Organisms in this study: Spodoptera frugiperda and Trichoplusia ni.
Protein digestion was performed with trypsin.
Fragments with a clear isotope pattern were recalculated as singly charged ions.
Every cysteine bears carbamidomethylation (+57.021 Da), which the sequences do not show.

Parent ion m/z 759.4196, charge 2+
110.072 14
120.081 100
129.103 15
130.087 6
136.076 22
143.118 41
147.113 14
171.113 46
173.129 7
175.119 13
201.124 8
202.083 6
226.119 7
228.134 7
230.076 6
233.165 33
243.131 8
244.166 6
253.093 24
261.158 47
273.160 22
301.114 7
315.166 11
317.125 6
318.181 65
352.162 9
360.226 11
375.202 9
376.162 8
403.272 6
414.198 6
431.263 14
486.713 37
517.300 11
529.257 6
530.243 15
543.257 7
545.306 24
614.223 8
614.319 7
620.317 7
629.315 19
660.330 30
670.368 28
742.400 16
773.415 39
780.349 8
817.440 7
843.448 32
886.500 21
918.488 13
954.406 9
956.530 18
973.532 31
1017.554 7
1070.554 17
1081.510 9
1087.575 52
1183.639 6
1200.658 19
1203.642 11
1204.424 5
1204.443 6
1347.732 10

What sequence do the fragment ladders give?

The precursor ion (m/z 759.4196, charge 2+) has a neutral mass of 1516.825 Da.

The y ions, taken from the C-terminus, build up from water plus a proton (19.018):
y1 147.113: +128.095 = K
y2 261.158: +114.045 = N
y3 360.226: +99.068 = V
y? 660.330: +300.104 = a gap that may be H + Y, or N + W (this step gives no order)
y? 773.415: +113.085 = L/I
y? 886.500: +113.085 = L/I
y? 1200.658: +314.158 = a gap that may be K + W (this step gives no order)
y? 1347.732: +147.074 = F
Last y -> MH+ (whole peptide): 170.10 = a gap that may be A + V, or G + L/I (this step gives no order)

Take a proton (1.007) as the start and read the b series from the N-terminus:
b2 171.113: +170.106 = a gap that may be A + V, or G + L/I (this step gives no order)
b3 318.181: +147.068 = F
b4 431.263: +113.082 = L/I
b5 545.306: +114.043 = N
b? 973.532: +428.226 = a gap (residues unknown)
b? 1087.575: +114.043 = N

Joining the ladders at b 545.306 and y 886.500: 87.03 = S
Joining the ladders at b 973.532 and y 660.330: 115.02 = D
Joining the ladders at b 1087.575 and y 360.226: 71.04 = A

What the steps support is [170.106 Da]FLNSLLDNAVNK; they leave the rest open. L stands for leucine or isoleucine, which have the same mass.

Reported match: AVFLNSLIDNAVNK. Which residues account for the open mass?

Gap 170.106 -> AV (170.106)
The whole peptide comes to 1516.825 Da, against 1516.825 measured.

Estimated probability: 99%
Peak labels:
ion	m/z
y1+	147.113
y2+	261.158
y3+	360.226
y6+	660.330
y7+	773.415
y8+	886.500
y11+	1200.658
y12+	1347.732
b2+	171.113
b3+	318.181
b4+	431.263
b5+	545.306
b9+	973.532
b10+	1087.575
y1-H2O+	129.103
y1-NH3+	130.087
y11-NH3+	1183.639
b10-NH3+	1070.554
a2+	143.118
a4+	403.272
internal-SL-CO	173.129
internal-SL	201.124
internal-NS	202.083
internal-LN	228.134
internal-DN	230.076
internal-DNA	301.114
internal-LNS	315.166
internal-FLN	375.202
internal-IDNA	414.198
imm(F)	120.081